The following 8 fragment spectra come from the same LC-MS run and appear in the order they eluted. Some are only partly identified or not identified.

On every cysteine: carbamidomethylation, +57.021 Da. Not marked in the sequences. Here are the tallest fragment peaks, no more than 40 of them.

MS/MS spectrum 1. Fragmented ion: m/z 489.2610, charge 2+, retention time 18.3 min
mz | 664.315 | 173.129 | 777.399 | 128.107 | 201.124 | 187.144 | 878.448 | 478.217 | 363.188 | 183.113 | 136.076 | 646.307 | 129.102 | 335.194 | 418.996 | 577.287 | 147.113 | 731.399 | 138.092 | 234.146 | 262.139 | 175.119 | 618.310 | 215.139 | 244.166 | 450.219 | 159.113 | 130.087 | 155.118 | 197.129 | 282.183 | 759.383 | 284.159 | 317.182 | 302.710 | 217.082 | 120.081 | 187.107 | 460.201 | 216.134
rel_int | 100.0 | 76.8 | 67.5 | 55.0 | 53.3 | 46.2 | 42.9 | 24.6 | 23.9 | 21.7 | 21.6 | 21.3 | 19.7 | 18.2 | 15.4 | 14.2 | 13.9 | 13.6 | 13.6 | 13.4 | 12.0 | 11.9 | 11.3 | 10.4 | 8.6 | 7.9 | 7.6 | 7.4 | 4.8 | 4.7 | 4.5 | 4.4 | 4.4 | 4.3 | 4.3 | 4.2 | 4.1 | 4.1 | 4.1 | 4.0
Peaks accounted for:
| m/z | ion |
|---|---|
| 147.113 | y1 |
| 234.146 | y2 |
| 363.188 | y3 |
| 478.217 | y4 |
| 577.287 | y5 |
| 664.315 | y6 |
| 777.399 | y7 |
| 878.448 | y8 |
| 201.124 | b2 |
| 129.102 | y1-H2O |
| 130.087 | y1-NH3 |
| 216.134 | y2-H2O |
| 460.201 | y4-H2O |
| 646.307 | y6-H2O |
| 759.383 | y7-H2O |
| 183.113 | b2-H2O |
| 173.129 | a2 |
| 159.113 | internal SV-CO |
| 187.107 | internal SV |
| 187.144 | internal TI-CO |
| 197.129 | internal TI-H2O |
| 215.139 | internal TI |
| 217.082 | internal T[Formyl]S |
Candidates, best first:
  VTISVDT[Formyl]SK (prob. 0.60)
  VTISVDTS[Formyl]K (prob. 0.20)

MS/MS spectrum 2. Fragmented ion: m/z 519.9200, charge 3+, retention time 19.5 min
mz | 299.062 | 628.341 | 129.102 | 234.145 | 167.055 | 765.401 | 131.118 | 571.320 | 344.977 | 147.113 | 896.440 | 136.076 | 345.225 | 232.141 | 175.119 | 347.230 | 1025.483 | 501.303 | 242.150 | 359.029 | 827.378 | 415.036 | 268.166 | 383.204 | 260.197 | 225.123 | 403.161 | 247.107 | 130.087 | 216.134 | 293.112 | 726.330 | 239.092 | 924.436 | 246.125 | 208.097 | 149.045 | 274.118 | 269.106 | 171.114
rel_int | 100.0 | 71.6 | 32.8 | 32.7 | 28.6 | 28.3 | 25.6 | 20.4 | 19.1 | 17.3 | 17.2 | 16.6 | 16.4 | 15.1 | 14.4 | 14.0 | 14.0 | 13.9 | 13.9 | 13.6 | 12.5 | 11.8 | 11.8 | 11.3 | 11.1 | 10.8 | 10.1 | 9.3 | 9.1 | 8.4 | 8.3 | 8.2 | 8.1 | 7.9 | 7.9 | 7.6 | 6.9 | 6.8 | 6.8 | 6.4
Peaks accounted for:
| m/z | ion |
|---|---|
| 175.119 | y1 |
| 345.225 | y3 |
| 571.320 | y5 |
| 628.341 | y6 |
| 765.401 | y7 |
| 383.204 | y7²⁺ |
| 896.440 | y8 |
| 1025.483 | y9 |
| 242.150 | b2 |
| 225.123 | b2-NH3 |
| 136.076 | imm. Y |
Candidates, best first:
  LQQYEMHGPEGLR (prob. 0.99)
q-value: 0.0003; Source protein: Alpha-2-macroglobulin (A2M, P01023)

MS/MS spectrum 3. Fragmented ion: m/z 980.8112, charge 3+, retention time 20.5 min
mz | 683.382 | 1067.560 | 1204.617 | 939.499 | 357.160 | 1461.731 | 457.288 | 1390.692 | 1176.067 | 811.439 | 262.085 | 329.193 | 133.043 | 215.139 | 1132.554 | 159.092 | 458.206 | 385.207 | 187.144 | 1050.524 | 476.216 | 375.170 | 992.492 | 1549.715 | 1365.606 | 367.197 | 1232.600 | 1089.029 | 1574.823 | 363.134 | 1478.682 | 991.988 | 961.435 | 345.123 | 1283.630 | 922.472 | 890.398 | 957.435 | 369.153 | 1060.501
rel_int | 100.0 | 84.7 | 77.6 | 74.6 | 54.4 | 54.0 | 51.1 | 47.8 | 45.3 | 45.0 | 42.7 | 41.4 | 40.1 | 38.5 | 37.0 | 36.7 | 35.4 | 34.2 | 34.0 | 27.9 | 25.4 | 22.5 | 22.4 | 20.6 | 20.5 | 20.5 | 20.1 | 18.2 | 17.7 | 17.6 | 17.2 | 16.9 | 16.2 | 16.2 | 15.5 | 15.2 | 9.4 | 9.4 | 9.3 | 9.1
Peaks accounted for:
| m/z | ion |
|---|---|
| 329.193 | y3 |
| 457.288 | y4 |
| 683.382 | y6 |
| 811.439 | y7 |
| 939.499 | y8 |
| 1067.560 | y9 |
| 1204.617 | y10 |
| 1390.692 | y11 |
| 1461.731 | y12 |
| 1574.823 | y13 |
| 991.988 | y17²⁺ |
| 1089.029 | y19²⁺ |
| 1132.554 | y20²⁺ |
| 1176.067 | y21²⁺ |
| 1232.600 | y22²⁺ |
| 215.139 | b2 |
| 375.170 | b3 |
| 476.216 | b4 |
| 957.435 | b9 |
| 1365.606 | b13 |
| 1478.682 | b14 |
| 1549.715 | b15 |
| 922.472 | y8-NH3 |
| 1050.524 | y9-NH3 |
| 357.160 | b3-H2O |
| 458.206 | b4-H2O |
| 187.144 | a2 |
| 262.085 | internal TC |
| 345.123 | internal TCT-H2O |
| 363.134 | internal TCT |
| 369.153 | internal SSGH |
| 133.043 | imm. C(cam) |
| 159.092 | imm. W |
| 992.492 | y17²⁺ isotope |
Candidates, best first:
  LTCTLSSGHSSYAIAWHQQQPEKGPR picked at isotope +1 (prob. 0.99)
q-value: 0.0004; Source protein: Immunoglobulin lambda variable 4-69 (IGLV4-69, A0A075B6H9)

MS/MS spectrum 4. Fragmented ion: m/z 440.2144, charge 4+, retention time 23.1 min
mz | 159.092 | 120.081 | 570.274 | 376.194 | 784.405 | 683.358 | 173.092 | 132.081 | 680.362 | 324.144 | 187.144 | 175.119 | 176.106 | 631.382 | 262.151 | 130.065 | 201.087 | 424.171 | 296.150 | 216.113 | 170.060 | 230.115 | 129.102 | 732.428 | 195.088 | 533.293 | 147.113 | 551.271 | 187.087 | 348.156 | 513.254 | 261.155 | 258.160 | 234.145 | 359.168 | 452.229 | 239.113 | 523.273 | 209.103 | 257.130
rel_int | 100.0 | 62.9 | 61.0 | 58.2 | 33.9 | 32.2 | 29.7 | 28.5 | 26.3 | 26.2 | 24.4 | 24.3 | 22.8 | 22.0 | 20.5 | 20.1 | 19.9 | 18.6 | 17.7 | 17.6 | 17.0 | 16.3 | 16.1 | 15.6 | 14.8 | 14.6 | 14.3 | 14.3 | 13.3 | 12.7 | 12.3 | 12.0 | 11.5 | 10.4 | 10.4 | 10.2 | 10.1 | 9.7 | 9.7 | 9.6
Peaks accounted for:
| m/z | ion |
|---|---|
| 175.119 | y1 |
| 262.151 | y2 |
| 376.194 | y3 |
| 513.254 | y4 |
| 257.130 | y4²⁺ |
| 570.274 | y5 |
| 683.358 | y6 |
| 784.405 | y7 |
| 424.171 | b3 |
| 359.168 | b9³⁺ |
| 452.229 | y8-H2O²⁺ |
| 195.088 | internal GH |
| 209.103 | internal AH |
| 239.113 | internal HT |
| 296.150 | internal WH-CO |
| 324.144 | internal WH |
| 159.092 | imm. W |
Candidates, best first:
  [Carbamyl]-GWHWVGAHTLGHNSR (prob. 0.85)
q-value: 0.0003; Source protein: N-acetylmuramoyl-L-alanine amidase (PGLYRP2, Q96PD5)

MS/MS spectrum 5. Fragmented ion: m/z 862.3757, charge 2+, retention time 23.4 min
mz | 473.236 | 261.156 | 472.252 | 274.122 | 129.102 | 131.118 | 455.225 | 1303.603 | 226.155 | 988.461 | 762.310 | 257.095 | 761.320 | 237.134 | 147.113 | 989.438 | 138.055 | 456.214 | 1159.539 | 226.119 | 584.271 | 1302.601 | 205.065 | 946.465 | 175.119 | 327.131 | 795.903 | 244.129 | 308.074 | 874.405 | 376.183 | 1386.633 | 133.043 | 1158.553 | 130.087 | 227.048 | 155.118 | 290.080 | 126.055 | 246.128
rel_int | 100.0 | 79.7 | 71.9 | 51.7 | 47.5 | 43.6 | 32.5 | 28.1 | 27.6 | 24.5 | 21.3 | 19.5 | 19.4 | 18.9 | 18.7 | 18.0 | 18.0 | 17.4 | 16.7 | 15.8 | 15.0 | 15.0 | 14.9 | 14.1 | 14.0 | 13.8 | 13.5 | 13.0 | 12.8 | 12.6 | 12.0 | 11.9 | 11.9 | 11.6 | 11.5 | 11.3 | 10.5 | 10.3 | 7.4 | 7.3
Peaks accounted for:
| m/z | ion |
|---|---|
| 147.113 | y1 |
| 261.156 | y2 |
| 376.183 | y3 |
| 473.236 | y4 |
| 762.310 | y6 |
| 989.438 | y8 |
| 1159.539 | y10 |
| 1303.603 | y12 |
| 274.122 | b2 |
| 129.102 | y1-H2O |
| 130.087 | y1-NH3 |
| 244.129 | y2-NH3 |
| 455.225 | y4-H2O |
| 456.214 | y4-NH3 |
| 584.271 | y5-H2O |
| 1386.633 | y13-CH4SO |
| 246.128 | a2 |
| 205.065 | internal M[Oxidation]G |
| 290.080 | internal CE |
| 308.074 | internal CM[Oxidation] |
| 327.131 | internal PN[Deamidated]N |
| 133.043 | imm. C(cam) |
Candidates, best first:
  LCM[Oxidation]GSGLNLCEPN[Deamidated]NK (prob. 0.90)
Source protein: Serotransferrin (TF, P02787)

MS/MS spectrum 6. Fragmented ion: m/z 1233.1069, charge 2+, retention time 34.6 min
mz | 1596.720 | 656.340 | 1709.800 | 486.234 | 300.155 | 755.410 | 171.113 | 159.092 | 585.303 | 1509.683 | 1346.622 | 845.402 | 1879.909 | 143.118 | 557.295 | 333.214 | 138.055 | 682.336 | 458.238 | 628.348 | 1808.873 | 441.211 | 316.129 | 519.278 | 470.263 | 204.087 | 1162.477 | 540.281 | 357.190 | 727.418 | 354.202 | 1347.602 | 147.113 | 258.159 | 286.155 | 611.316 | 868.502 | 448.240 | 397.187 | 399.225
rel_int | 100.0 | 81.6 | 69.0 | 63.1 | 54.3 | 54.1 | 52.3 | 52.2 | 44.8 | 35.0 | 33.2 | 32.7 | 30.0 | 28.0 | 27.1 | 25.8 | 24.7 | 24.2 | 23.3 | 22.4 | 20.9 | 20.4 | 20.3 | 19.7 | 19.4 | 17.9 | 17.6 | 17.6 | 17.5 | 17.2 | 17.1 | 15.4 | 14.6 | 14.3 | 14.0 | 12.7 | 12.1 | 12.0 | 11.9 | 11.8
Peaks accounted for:
| m/z | ion |
|---|---|
| 147.113 | y1 |
| 333.214 | y3 |
| 448.240 | y4 |
| 519.278 | y5 |
| 682.336 | y6 |
| 845.402 | y7 |
| 1346.622 | y12 |
| 1509.683 | y13 |
| 1596.720 | y14 |
| 1709.800 | y15 |
| 1808.873 | y16 |
| 1879.909 | y17 |
| 171.113 | b2 |
| 300.155 | b3 |
| 486.234 | b4 |
| 585.303 | b5 |
| 656.340 | b6 |
| 755.410 | b7 |
| 143.118 | a2 |
| 458.238 | a4 |
| 628.348 | a6 |
| 727.418 | a7 |
| 258.159 | internal WV-CO |
| 286.155 | internal WV |
| 316.129 | internal EW |
| 357.190 | internal WVA |
| 159.092 | imm. W |
Candidates, best first:
  GLEWVAVISYDGSNKYYADSVK picked at isotope +1 (prob. 0.99)
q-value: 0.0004

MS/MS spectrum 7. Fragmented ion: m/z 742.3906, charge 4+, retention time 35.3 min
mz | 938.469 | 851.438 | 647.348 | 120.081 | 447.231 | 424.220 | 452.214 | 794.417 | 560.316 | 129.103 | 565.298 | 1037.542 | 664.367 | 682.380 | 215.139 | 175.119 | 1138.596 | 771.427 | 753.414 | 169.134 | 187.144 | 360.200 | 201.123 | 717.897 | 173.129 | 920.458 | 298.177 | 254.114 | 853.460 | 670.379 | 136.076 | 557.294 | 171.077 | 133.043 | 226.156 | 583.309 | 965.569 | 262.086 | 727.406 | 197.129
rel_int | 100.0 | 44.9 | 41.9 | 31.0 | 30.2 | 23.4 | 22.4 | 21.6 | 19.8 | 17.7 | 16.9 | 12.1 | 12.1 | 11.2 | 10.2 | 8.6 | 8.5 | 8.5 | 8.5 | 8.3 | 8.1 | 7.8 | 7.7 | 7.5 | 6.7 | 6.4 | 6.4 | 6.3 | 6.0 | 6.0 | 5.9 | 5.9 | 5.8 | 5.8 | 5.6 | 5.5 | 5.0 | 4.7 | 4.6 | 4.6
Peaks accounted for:
| m/z | ion |
|---|---|
| 175.119 | y1 |
| 360.200 | y3 |
| 447.231 | y4 |
| 560.316 | y5 |
| 647.348 | y6 |
| 794.417 | y7 |
| 851.438 | y8 |
| 938.469 | y9 |
| 1037.542 | y10 |
| 1138.596 | y11 |
| 583.309 | b6 |
| 682.380 | b7 |
| 920.458 | y9-H2O |
| 452.214 | b5-H2O |
| 565.298 | b6-H2O |
| 664.367 | b7-H2O |
| 717.897 | b14-H2O²⁺ |
| 169.134 | internal PV-CO |
| 173.129 | internal TV-CO |
| 187.144 | internal TL-CO |
| 197.129 | internal PV |
| 201.123 | internal TV |
| 215.139 | internal TL |
| 226.156 | internal KP |
| 262.086 | internal TC |
| 120.081 | imm. F |
| 133.043 | imm. C(cam) |
Candidates, best first:
  ESGPVLVKPTETLTLTCTVSGFSLSNAR picked at isotope +2 (prob. 0.90)
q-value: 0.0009; Source protein: Immunoglobulin heavy variable 2-26 (IGHV2-26, A0A0B4J1V2)

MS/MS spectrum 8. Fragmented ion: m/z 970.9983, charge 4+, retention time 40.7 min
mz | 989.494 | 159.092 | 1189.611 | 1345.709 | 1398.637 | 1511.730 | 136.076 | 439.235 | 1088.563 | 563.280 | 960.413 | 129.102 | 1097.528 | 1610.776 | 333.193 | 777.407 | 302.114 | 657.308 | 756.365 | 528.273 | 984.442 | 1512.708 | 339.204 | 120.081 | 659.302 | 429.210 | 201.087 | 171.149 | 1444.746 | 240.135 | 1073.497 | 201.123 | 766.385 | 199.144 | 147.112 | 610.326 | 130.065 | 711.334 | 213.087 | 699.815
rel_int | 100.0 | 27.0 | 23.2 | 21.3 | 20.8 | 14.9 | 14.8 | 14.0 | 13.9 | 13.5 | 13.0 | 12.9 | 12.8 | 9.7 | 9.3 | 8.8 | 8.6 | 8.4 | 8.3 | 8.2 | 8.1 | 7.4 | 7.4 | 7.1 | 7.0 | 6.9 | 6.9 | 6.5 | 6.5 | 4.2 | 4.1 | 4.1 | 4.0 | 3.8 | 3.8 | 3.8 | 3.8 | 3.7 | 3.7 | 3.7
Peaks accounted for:
| m/z | ion |
|---|---|
| 147.112 | y1 |
| 333.193 | y2 |
| 563.280 | y4 |
| 777.407 | y6 |
| 989.494 | y8 |
| 1088.563 | y9 |
| 1189.611 | y10 |
| 1345.709 | y12 |
| 1444.746 | y13 |
| 439.235 | b3 |
| 766.385 | b6 |
| 984.442 | b7 |
| 1097.528 | b8 |
| 1398.637 | b10 |
| 699.815 | b10²⁺ |
| 1511.730 | b11 |
| 756.365 | b11²⁺ |
| 1610.776 | b12 |
| 129.102 | y1-H2O |
| 171.149 | internal VV-CO |
| 199.144 | internal VV |
| 201.087 | internal AE |
| 201.123 | internal VT |
| 213.087 | internal PD |
| 302.114 | internal WD |
| 657.308 | internal PDTITE |
| 659.302 | internal PETW[Dioxidation]I |
| 120.081 | imm. F |
| 136.076 | imm. Y |
| 159.092 | imm. W |
Candidates, best first:
  KYFPETW[Dioxidation]IWDLVVVNSAGVAEVGVTVPDTITEWK (prob. 0.40)

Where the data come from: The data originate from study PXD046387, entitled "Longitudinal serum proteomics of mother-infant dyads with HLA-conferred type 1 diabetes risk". This one is from Homo sapiens. Serum proteomes were profiled longitudinally in mother-infant dyads with HLA-conferred type 1 diabetes susceptibility, where infants were weaned to extensively hydrolyzed or regular infant formula. Maternal samples were taken in pregnancy, at delivery and postpartum, and infant samples from cord blood onward, to study feeding effects, dyad correlations and perinatal and age-related changes. Experimental condition: material: serum; clinical group: HLA-conferred type 1 diabetes risk. Digestion: trypsin. The peptide ions were fragmented by HCD; the mass spectrometer was Q Exactive HF.